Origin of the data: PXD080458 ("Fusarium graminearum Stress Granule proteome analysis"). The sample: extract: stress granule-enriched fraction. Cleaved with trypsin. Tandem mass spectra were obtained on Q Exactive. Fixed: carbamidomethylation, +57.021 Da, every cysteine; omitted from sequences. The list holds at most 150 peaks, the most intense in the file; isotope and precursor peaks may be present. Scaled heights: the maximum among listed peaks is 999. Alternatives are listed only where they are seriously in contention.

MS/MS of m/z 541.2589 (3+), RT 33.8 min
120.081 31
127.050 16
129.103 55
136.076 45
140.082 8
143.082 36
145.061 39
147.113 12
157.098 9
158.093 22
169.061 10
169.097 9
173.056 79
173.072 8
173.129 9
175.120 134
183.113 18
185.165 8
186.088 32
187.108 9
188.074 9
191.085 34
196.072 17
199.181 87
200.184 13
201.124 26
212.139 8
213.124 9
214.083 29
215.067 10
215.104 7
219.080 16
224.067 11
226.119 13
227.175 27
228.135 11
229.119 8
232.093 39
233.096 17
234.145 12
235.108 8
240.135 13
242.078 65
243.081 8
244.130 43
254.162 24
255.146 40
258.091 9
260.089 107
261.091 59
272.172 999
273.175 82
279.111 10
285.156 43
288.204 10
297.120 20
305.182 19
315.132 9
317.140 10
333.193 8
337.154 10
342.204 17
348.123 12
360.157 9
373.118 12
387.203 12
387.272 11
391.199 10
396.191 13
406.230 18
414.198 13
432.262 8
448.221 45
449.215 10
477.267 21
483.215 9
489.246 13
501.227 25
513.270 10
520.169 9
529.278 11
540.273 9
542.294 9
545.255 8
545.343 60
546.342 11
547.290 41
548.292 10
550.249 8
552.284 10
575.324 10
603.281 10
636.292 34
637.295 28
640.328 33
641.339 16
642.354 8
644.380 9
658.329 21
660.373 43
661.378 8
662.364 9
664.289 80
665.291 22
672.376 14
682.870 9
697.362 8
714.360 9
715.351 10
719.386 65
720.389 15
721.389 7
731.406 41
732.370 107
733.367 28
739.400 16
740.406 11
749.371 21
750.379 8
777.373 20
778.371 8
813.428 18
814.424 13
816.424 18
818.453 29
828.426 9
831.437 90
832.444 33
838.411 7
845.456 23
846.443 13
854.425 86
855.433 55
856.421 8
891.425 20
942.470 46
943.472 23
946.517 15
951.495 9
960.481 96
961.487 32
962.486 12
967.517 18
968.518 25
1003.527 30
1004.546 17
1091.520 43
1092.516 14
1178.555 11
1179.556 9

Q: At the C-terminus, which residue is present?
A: Arginine [R].

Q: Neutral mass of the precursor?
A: 1620.755 Da, calculated as (m/z − 1.00728) × 3.

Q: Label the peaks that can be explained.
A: 120.08 imm F, 129.10 internal-VG-CO, 145.06 a2+, 157.10 internal-VG, 158.09 y1-NH3+, 173.06 b2+, 175.12 y1+, 186.09 internal-GQ, 191.09 internal-SM-CO, 201.12 internal-EV-CO, 219.08 internal-SM, 228.14 internal-QV, 229.12 internal-EV, 232.09 a3+, 233.10 internal-ME-CO, 242.08 b3-H2O+, 243.08 internal-ME-H2O, 244.13 internal-KD, 254.16 y2-H2O+, 255.15 y2-NH3+, 260.09 b3+, 261.09 internal-ME, 272.17 y2+, 273.18 y2+ 13C, 285.16 internal-VGQ, 333.19 internal-GFK, 348.12 internal-SME, 360.16 internal-MEV, 373.12 b4-H2O+, 387.20 y3+, 391.20 internal-FKD, 414.20 internal-EVGQ, 432.26 internal-VGFK, 448.22 internal-GFKD, 520.17 b5+, 662.36 y5+, 719.39 y6+, 720.39 y6+ 13C, 721.39 y6+ 13C2, 818.45 y7+, 946.52 y8+, 1003.53 y9+

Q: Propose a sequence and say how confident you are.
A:
1. DGSMEVGQVGFKDPR, probability 99%
Probably mixed in: ILDVYATASK (2+, m/z 540.80): 147.11 y1+, 227.18 b2+, 234.15 y2+, 305.18 y3+, 342.20 b3+, 406.23 y4+, 477.27 y5+, 640.33 y6+, 739.40 y7+, 854.43 y8+, 967.52 y9+